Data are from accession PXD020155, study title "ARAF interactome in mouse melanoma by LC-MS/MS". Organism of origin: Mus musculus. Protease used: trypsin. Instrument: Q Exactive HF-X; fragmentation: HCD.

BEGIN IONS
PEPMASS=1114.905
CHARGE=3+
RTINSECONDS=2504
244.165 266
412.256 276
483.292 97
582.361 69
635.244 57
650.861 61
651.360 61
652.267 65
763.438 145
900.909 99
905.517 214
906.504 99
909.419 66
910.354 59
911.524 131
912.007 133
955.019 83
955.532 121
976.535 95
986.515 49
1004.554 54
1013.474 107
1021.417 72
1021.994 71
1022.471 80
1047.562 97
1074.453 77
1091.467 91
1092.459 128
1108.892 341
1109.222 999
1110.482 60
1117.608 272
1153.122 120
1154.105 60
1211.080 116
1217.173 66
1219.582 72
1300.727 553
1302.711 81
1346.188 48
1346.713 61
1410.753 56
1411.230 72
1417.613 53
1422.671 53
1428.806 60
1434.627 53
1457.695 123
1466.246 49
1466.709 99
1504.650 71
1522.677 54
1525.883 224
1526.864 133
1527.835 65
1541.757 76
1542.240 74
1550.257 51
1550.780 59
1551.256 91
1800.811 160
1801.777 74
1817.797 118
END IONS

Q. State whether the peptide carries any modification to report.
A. No, nothing to report.

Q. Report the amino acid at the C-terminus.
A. Lysine, K.

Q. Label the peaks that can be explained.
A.
244.165	y2 +PK
412.256	y4 +PA
483.292	y5 +A
582.361	y6 +V
905.517	y9 +PPE
976.535	y10 +A
1047.562	y11 +A
1300.727	y14 +PGV
650.861	y14^2
1428.806	y15 +K
1525.883	y16 +P
763.438	y16^2
911.524	y19^2 +PAQ
955.019	y20^2 +S
1004.554	y21^2 +V
1117.608	y23^2 +PE
1153.122	y24^2 +A
1217.173	y25^2 +K
1410.753	y28^2 +EEE
986.515	y29^3 +H
652.267	b5
910.354	b7 +EE
1434.627	b12
1817.797	b16
909.419	b16^2
1021.994	b18^2 +PK
1219.582	b23^2
1466.246	b28^2
1550.257	b30^2 +PA
635.244	b5-17
1021.417	b8-17
1091.467	b9-18
1092.459	b9-17
1417.613	b12-17
1504.650	b13-17
1800.811	b16-17
900.909	b16-17^2
1013.474	b18-17^2
1211.080	b23-17^2
1457.695	b28-17^2
1541.757	b30-17^2
1108.892	parent-18^3
1109.222	parent-17^3
651.360	y14^2 13C

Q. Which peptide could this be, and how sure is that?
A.
1. QEQHEEEKAPEVSPAQPKPGVAAPPEVAPAPK	very strong